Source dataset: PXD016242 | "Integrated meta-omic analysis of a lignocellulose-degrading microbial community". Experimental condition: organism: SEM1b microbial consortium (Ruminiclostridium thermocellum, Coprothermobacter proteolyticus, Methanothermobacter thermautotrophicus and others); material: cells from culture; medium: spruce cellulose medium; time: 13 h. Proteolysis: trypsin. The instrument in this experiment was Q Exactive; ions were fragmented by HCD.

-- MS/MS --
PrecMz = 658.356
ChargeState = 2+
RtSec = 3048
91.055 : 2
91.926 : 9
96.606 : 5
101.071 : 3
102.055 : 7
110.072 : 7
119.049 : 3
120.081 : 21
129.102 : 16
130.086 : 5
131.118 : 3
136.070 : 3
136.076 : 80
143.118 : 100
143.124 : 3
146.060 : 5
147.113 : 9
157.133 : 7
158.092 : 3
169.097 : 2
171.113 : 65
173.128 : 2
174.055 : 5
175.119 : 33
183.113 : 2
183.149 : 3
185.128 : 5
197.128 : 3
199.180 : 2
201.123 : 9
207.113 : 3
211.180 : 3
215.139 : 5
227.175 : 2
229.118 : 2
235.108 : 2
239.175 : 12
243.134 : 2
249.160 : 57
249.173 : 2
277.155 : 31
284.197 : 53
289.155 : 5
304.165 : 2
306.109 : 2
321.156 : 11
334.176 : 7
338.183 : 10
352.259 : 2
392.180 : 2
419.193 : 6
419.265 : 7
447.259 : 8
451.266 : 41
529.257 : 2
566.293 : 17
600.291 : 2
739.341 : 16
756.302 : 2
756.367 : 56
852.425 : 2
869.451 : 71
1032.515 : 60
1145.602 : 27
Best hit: GILYLW[+3.9949]DLYR (confidence 0.90)
Modifications: oxidation to kynurenine on W6
Formula: C64H94N14O16
Matched intensity: 81%
Cleavages seen: 8 of 9
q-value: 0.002
Protein match: Protein translocase subunit SecY (secY, A3DJJ2)
Residues: 191-200
Precursor neutral mass: 1314.697 Da
Identified fragments: 143.118 = a2+, 136.076 = immonium Y, 869.451 = y6+, 171.113 = b2+, 1032.515 = y7+, 249.160 = internal LY-CO, 756.367 = y5+, 284.197 = b3+, 451.266 = y3+, 175.119 = y1+, 277.155 = internal LY, 1145.602 = y8+, 566.293 = y4+, 739.341 = y5-NH3+, 321.156 = y2-NH3+, 338.183 = y2+, 201.123 = internal DL-CO, 447.259 = b4+, 419.265 = a4+, 419.193 = internal LW[+3.9949]D, 158.092 = y1-NH3+, 227.175 = internal IL, 852.425 = y6-NH3+, 229.118 = internal DL, 199.180 = internal IL-CO, 304.165 = internal LW[+3.9949], 306.109 = internal W[+3.9949]D, 392.180 = internal DLY